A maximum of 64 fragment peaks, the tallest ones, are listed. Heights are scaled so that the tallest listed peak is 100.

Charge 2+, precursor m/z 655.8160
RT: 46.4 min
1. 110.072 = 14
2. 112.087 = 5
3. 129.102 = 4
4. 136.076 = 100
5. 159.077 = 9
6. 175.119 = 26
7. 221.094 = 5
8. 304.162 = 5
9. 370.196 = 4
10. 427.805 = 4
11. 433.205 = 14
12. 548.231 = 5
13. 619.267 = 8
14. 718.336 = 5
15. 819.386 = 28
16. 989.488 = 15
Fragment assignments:
136.076: immonium Y
819.386: y7
175.119: y1
989.488: y9
433.205: y3
159.077: b2
619.267: y5
304.162: y2
221.094: internal-GY
112.087: immonium R-NH3
548.231: y4
718.336: y6
ID: TGYGLTVADEER 99%
Chemical formula: C55H87N15O22; Mass error: +1.9 ppm; Intensity explained: 89%; Bond coverage: 9 of 11; Measured neutral mass: 1309.617 Da; Stretches of unproven order: T1-G2, G4-L5

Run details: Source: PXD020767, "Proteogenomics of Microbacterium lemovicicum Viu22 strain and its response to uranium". Organism(s): Microbacterium sp. LEw-1055. The protease here was trypsin. Instrument | Q Exactive HF.